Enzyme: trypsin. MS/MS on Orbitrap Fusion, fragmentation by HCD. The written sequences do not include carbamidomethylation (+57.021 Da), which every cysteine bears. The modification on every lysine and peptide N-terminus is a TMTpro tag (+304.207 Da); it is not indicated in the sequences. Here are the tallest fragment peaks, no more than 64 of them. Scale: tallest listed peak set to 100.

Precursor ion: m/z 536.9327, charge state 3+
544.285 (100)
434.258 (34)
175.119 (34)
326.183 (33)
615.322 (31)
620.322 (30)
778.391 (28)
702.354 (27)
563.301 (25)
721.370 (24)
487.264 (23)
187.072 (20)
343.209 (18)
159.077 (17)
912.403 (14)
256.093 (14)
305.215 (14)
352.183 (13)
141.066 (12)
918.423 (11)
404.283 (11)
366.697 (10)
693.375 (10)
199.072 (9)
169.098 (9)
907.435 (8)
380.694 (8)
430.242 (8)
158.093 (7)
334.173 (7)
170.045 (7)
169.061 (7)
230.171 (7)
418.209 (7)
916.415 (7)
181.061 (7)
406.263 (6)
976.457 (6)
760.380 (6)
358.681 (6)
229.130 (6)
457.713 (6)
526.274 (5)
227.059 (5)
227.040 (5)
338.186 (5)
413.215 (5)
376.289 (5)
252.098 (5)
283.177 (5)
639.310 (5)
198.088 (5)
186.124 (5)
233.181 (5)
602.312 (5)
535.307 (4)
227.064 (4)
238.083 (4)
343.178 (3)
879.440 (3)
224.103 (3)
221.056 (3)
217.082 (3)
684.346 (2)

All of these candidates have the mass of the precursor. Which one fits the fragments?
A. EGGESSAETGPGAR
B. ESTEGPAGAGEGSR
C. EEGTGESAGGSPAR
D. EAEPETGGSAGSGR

C, namely EEGTGESAGGSPAR.

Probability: 0.99
Peak labels: 175.119 -> y1; 343.209 -> y3; 430.242 -> y4; 487.264 -> y5; 544.285 -> y6; 615.322 -> y7; 702.354 -> y8; 434.258 -> b1; 563.301 -> b2; 620.322 -> b3; 721.370 -> b4; 778.391 -> b5; 907.435 -> b6; 158.093 -> y1-NH3; 229.130 -> y2-NH3; 326.183 -> y3-NH3; 413.215 -> y4-NH3; 526.274 -> y6-H2O; 684.346 -> y8-H2O; 602.312 -> b3-H2O; 760.380 -> b5-H2O; 976.457 -> b7-H2O; 406.263 -> a1; 535.307 -> a2; 693.375 -> a4; 879.440 -> a6; 141.066 -> internal GT-H2O; 159.077 -> internal GT; 169.061 -> internal EG-H2O; 169.098 -> internal PA; 187.072 -> internal EG; 199.072 -> internal ES-H2O; 217.082 -> internal ES; 305.215 -> whole tag